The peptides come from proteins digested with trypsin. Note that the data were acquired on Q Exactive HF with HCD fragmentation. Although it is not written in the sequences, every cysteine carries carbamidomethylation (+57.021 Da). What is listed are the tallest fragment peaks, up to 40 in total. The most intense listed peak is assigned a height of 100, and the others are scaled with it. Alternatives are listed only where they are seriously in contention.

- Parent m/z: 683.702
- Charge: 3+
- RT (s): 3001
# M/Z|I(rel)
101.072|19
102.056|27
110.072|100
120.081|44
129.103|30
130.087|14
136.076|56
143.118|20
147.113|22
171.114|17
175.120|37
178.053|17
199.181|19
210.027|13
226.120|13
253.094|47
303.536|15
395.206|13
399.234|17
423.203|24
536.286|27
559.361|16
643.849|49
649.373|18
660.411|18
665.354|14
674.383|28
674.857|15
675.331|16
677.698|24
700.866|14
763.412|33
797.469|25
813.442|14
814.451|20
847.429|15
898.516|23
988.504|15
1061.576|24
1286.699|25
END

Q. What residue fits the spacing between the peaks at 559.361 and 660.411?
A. The match is threonine (T): gap 101.050, residue mass 101.048.

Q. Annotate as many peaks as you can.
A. 110.072 imm H | 136.076 imm Y | 143.118 int. GI-CO | 171.114 int. GI | 175.120 y(1) | 226.120 int. PGA | 253.094 b(2) | 395.206 a(4) | 399.234 y(7)++ | 423.203 b(4) | 536.286 b(5) | 559.361 y(5) | 643.849 y(12)++ | 649.373 b(6) | 660.411 y(6) | 677.698 parent-H2O+++ | 700.866 y(13)++ | 763.412 b(7) | 797.469 y(7) | 898.516 y(8) | 1061.576 y(9) | 1286.699 y(12)

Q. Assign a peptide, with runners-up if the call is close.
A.
1. HDGILINPGAYTHTSIALR, probability 0.99